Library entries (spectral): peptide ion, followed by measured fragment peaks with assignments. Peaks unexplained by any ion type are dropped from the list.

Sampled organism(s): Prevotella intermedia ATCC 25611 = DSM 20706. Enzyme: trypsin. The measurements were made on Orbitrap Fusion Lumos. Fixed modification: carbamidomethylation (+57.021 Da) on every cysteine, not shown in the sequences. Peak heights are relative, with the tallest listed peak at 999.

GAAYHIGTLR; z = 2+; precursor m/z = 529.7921
[86.097, 46] immonium L/I
[101.072, 122] a_2
[110.072, 306] immonium H
[112.088, 19] immonium R-NH3
[129.067, 263] b_2
[136.077, 468] immonium Y
[158.093, 27] y_1-NH3
[175.120, 198] y_1
[200.105, 393] b_3
[223.157, 99] int. HI-CO
[251.152, 93] int. HI
[271.179, 27] y_2-NH3
[273.137, 55] int. YH-CO
[288.205, 36] y_2
[301.132, 179] int. YH
[335.174, 91] a_4
[348.714, 631] y_6++
[363.169, 30] b_4
[372.170, 85] int. AYH
[389.254, 48] y_3
[414.217, 32] int. YHI
[428.266, 27] y_4-H2O
[429.249, 29] y_4-NH3
[430.246, 226] y_7++
[446.276, 970] y_4
[465.766, 143] y_8++
[466.267, 148] y_8++ isotope
[472.234, 220] a_5
[485.255, 20] int. AYHI
[500.230, 268] b_5
[501.285, 69] y_9++
[520.791, 34] parent-H2O++
[541.351, 17] y_5-H2O
[542.336, 34] y_5-NH3
[559.361, 999] y_5
[585.320, 75] a_6
[613.315, 141] b_6
[679.396, 41] y_6-NH3
[696.421, 862] y_6
[771.384, 21] b_8
[859.486, 264] y_7
[930.523, 119] y_8
ID confidence: secure

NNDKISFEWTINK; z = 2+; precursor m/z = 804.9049
[129.102, 800] y_1-H2O
[130.086, 114] y_1-NH3
[147.113, 227] y_1
[159.092, 310] immonium W
[212.066, 275] b_2-NH3
[229.093, 501] b_2
[235.108, 95] int. SF
[243.145, 82] y_2-H2O
[244.129, 516] y_2-NH3
[261.156, 999] y_2
[326.109, 72] b_3-H2O
[327.094, 175] b_3-NH3
[344.120, 392] b_3
[358.174, 72] int. NDK
[364.151, 132] int. SFE
[374.240, 400] y_3
[455.189, 222] b_4-NH3
[472.215, 204] b_4
[475.288, 319] y_4
[557.305, 91] a_5
[567.289, 211] b_5-H2O
[568.274, 249] b_5-NH3
[585.300, 401] b_5
[618.291, 91] b_10++
[633.349, 78] y_10++
[661.368, 367] y_5
[672.333, 71] b_6
[790.410, 200] y_6
[795.903, 81] parent-H2O++
[796.393, 164] parent-NH3++
[931.419, 77] b_8-NH3
[937.476, 154] y_7
[948.442, 264] b_8
[1007.489, 92] y_8-NH3
[1024.510, 971] y_8
[1120.573, 111] y_9-NH3
[1134.524, 126] b_9
[1137.593, 573] y_9
[1217.561, 154] b_10-H2O
[1218.548, 93] b_10-NH3
[1235.569, 122] b_10
[1265.690, 172] y_10
[1348.661, 75] b_11
[1380.713, 120] y_11
ID confidence: secure